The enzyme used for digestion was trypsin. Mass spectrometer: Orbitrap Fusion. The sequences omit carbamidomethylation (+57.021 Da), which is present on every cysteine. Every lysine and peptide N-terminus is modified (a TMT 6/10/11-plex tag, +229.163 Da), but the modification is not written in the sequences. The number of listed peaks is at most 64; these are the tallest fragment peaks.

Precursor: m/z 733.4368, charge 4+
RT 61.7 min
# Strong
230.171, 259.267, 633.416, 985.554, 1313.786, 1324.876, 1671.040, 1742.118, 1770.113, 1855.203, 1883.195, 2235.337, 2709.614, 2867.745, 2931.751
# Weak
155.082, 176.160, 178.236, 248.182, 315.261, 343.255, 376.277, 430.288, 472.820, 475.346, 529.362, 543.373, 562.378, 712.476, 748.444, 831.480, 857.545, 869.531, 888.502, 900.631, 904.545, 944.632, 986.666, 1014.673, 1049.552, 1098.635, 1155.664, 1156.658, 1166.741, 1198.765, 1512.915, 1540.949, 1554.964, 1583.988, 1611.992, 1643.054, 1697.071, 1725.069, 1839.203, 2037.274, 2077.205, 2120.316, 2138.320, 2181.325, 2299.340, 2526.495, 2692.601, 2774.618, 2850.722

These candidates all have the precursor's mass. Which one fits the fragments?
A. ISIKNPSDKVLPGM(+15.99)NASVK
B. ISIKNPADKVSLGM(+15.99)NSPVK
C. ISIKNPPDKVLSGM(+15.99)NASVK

The peptide is ISIKNPSDKVLPGM(+15.99)NASVK (A). b and y ions matched to peaks: 15 for A, 7 for B and 10 for C.

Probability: 0.90
Annotated peaks: whole tag 230.171, a1 315.261, b1 343.255, y1 376.277, b2 430.288, y2 475.346, b3 543.373, y3 562.378, y4 633.416, internal PSDKVL 869.531, b4 900.631, b5 1014.673, b7 1198.765, b8 1313.786, a9 1643.054, b9 1671.040, a10 1742.118, b10 1770.113, a11 1855.203, b11 1883.195, b13 2037.274, b14-CH4SO 2120.316